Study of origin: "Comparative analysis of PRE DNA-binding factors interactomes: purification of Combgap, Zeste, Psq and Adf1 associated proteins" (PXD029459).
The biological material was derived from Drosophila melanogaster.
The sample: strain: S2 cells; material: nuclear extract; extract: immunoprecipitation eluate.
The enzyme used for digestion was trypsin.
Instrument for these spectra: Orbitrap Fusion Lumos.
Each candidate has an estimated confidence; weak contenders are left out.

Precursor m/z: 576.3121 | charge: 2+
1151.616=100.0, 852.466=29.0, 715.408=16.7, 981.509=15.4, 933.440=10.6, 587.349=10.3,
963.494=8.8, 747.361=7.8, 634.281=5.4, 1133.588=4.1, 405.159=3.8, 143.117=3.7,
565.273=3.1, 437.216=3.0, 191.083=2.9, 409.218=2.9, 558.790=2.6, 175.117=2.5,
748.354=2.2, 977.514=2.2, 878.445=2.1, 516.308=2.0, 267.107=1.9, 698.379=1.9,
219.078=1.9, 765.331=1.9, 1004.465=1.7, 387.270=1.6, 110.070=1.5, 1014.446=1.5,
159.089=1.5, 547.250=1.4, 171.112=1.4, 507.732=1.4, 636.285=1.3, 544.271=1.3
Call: GIEHQAELVR
How sure: almost certain
Other possibilities: -
PTMs: none
Chemical formula: C49H82N16O16
Precursor error: +0.2 ppm
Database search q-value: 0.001
Protein: Protein-L-isoaspartate(D-aspartate) O-methyltransferase (Pcmt, Q27869)
Species: Drosophila melanogaster
Measured neutral mass: 1150.610 Da
Residues the ladder does not order: G1-I2
Peaks accounted for:
1151.616=100.0 <prec>, 852.466=29.0 <y7>, 715.408=16.7 <y6>, 981.509=15.4 <y8>, 933.440=10.6 <none>, 587.349=10.3 <y5>,
963.494=8.8 <y8-H2O>, 747.361=7.8 <none>, 634.281=5.4 <none>, 1133.588=4.1 <none>, 405.159=3.8 <none>, 143.117=3.7 <a2>,
565.273=3.1 <b5>, 437.216=3.0 <b4>, 191.083=2.9 <none>, 409.218=2.9 <a4>, 558.790=2.6 <none>, 175.117=2.5 <y1>,
748.354=2.2 <none>, 977.514=2.2 <b9>, 878.445=2.1 <b8>, 516.308=2.0 <y4>, 267.107=1.9 <none>, 698.379=1.9 <y6-NH3>,
219.078=1.9 <none>, 765.331=1.9 <none>, 1004.465=1.7 <none>, 387.270=1.6 <y3>, 110.070=1.5 <immonium H>, 1014.446=1.5 <none>,
159.089=1.5 <none>, 547.250=1.4 <none>, 171.112=1.4 <b2>, 507.732=1.4 <none>, 636.285=1.3 <none>, 544.271=1.3 <none>